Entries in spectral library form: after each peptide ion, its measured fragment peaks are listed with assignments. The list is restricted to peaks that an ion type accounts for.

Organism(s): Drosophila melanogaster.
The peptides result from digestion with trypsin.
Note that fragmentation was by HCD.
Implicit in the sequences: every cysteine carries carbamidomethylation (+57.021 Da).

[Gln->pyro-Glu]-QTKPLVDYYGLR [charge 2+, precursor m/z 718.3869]
101.072/2 immonium Q
136.076/9 immonium Y
158.093/2 y1-17
175.120/13 y1
183.150/14 internal PL-28
211.145/15 internal PL
230.151/4 internal TK
310.214/5 internal PLV
323.173/4 b3-18
328.200/3 y3-17
341.183/6 b3
345.226/6 y3
410.242/2 a4
420.226/4 b4-18
425.241/6 internal PLVD
438.236/7 b4
438.311/2 internal KPLV
491.263/2 y4-17
508.288/8 y4
523.326/7 a5
533.309/3 b5-18
548.297/6 y9^2+
551.321/8 b5
612.346/3 y10^2+
622.396/4 a6
632.381/2 b6-18
650.390/6 b6
671.354/37 y5
765.419/4 b7
786.382/47 y6
885.451/41 y7
998.535/19 y8
1077.581/2 y9-18
1078.570/2 y9-17
1079.565/2 y9-17 M+1
1095.588/100 y9
Confidence: 99%

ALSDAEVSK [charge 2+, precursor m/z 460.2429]
102.056/3 immonium E
129.103/29 y1-18
130.087/9 y1-17
147.113/18 y1
157.134/100 a2
173.093/1 internal AE-28
173.129/2 internal LS-28
175.072/10 internal SD-28
185.057/2 internal SD-18
185.129/26 b2
187.072/1 internal DA
201.088/10 internal AE
201.124/2 internal LS
203.067/7 internal SD
216.135/7 y2-18
234.146/18 y2
272.162/2 b3
274.105/6 internal SDA
300.157/4 internal AEV
316.116/3 internal DAE
333.215/13 y3
387.189/1 b4
403.147/17 internal SDAE
415.184/2 internal DAEV
415.717/1 y8-18^2+
451.236/2 precursor-18^2+
462.257/5 y4
533.295/17 y5
648.323/11 y6
717.346/5 y7-18
735.355/83 y7
831.406/4 y8-17
848.440/3 y8
Confidence: 99%

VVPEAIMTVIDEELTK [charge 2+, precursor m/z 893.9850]
129.103/5 y1-18
130.087/2 y1-17
147.113/4 y1
157.134/3 internal AI-28
171.150/26 a2
173.129/2 internal TV-28
185.129/2 internal AI
197.129/2 internal VP
199.109/25 internal PE-28
199.145/11 b2
201.088/3 internal EA
201.124/4 internal TV
227.104/62 internal PE
230.151/2 y2-18
245.078/2 internal DE
248.161/10 y2
259.094/2 internal EE
298.141/100 internal PEA
314.173/2 internal EAI
314.208/2 internal TVI
361.246/9 y3
374.121/3 internal DEE
397.209/6 internal VPEA
411.226/39 internal PEAI
445.250/3 internal IMTV
468.283/2 a5
472.278/2 y4-18
487.205/4 internal IDEE
490.289/9 y4
496.281/5 b5
542.266/14 internal PEAIM
609.363/4 b6
619.332/13 y5
643.315/6 internal PEAIMT
734.359/20 y6
740.408/2 b7
785.907/3 y14-18^2+
794.914/12 y14^2+
823.443/2 b8-18
847.444/37 y7
946.514/25 y8
1029.549/3 y9-18
1047.562/53 y9
1160.592/5 y10-18
1178.602/77 y10
1273.677/2 y11-18
1291.686/28 y11
1344.709/2 y12-18
1362.723/32 y12
1491.770/9 y13
1588.823/12 y14
Confidence: 99%